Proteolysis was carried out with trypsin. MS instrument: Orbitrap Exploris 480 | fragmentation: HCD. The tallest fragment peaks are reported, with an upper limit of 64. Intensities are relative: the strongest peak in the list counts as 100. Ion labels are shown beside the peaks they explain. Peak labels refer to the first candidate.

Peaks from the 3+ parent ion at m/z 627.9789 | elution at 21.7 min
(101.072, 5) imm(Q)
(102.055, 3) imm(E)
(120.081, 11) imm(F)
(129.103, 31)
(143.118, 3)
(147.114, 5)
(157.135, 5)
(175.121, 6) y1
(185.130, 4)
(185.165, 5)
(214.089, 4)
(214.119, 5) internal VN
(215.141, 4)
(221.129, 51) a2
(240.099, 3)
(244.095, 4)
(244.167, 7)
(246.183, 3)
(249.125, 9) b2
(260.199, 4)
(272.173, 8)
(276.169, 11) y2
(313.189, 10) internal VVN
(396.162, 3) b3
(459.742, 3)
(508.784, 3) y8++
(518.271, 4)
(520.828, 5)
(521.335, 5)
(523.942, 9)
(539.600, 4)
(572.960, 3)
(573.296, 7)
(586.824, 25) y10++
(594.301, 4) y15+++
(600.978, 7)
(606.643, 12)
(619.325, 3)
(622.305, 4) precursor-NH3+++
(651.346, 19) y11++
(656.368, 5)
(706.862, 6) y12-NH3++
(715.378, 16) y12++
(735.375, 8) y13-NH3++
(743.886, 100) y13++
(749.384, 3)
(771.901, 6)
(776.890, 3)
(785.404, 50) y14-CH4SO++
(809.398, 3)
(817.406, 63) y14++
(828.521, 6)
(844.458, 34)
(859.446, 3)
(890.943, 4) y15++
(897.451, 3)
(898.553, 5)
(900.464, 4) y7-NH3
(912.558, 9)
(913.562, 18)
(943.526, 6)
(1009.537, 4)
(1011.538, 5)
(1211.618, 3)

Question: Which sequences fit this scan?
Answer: TFM[Oxidation]GQEGVVNIERETR
Chance of being right: 0.99
Could also be: none close